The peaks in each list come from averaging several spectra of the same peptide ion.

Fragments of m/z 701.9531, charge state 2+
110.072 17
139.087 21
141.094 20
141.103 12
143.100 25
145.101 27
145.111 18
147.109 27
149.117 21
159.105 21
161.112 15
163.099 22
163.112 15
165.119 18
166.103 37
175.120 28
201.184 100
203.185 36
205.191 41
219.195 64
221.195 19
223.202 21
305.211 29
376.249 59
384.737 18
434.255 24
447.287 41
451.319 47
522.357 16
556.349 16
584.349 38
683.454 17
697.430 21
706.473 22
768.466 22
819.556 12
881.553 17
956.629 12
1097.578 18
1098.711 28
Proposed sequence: [iTRAQ8plex]-AAHLALAK[iTRAQ8plex]
Confidence: 0.99
Mods: an iTRAQ 8-plex tag on the N-terminus and an iTRAQ 8-plex tag on K8
Molecular formula: C50[13C]14H111N17[15N]2O15
Calculated monoisotopic mass: 1401.8917 Da
Explained intensity: 36%
Protein match: NAD-dependent protein deacylase (cobB, P75960)
Position in protein: 108-115
Organism: Escherichia coli
Order not fixed by the main ion series: none
What each peak is:
m/z 451.319: y1 +K[iTRAQ8plex]
m/z 522.357: y2 +A
m/z 706.473: y4 +AL
m/z 819.556: y5 +L
m/z 956.629: y6 +H
m/z 376.249: b1 +[iTRAQ8plex]-A
m/z 447.287: b2 +A
m/z 584.349: b3 +H
m/z 697.430: b4 +L
m/z 768.466: b5 +A
m/z 384.737: b5 2+
m/z 881.553: b6 +L
m/z 556.349: a3
m/z 110.072: immonium H
m/z 305.211: intact tag

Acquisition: organism=Escherichia coli. Acquired with HCD fragmentation.